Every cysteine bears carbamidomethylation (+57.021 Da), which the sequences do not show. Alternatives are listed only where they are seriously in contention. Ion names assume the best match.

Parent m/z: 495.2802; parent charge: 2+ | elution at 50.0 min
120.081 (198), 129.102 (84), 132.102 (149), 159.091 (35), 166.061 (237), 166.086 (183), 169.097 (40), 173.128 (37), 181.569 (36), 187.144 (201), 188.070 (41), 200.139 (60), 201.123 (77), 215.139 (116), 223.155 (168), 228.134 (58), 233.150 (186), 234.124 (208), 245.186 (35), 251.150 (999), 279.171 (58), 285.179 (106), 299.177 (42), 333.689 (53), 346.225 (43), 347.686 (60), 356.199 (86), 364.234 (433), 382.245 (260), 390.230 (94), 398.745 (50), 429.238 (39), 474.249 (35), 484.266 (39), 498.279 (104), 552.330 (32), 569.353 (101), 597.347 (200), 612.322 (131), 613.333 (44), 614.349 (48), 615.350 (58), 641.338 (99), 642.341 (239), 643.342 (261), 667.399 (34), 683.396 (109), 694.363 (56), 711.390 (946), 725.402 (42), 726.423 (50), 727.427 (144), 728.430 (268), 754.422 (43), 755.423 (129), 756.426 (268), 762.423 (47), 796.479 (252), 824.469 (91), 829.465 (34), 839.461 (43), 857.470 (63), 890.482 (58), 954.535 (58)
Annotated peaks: imm F 120.081, y1 166.086, a2 200.139, b2 228.134, y2 279.171, b5++ 299.177, b6-NH3++ 347.686, b6++ 356.199, internal-RNVN 484.266, b4 498.279, a5 569.353, b5 597.347, a6 683.396, b6-NH3 694.363, b6 711.390, y6 762.423, a7 796.479, b7 824.469, y7 890.482
Top candidate: VQRNVNIF
Conf.: 0.99
Could also be: none in contention
Chemical formula: C44H72N14O12
Error: +0.4 ppm
Cleavages seen: 6 of 7
From protein: L-lactate dehydrogenase A chain (LDHA, P00338)
Species: Homo sapiens
Residues the ladder does not order: R3-N4

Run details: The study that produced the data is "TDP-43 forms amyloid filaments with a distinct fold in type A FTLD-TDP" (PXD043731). The sample was obtained from Homo sapiens. Cleaved with chymotrypsin. Fragmentation was carried out by HCD, with Orbitrap Eclipse as the instrument.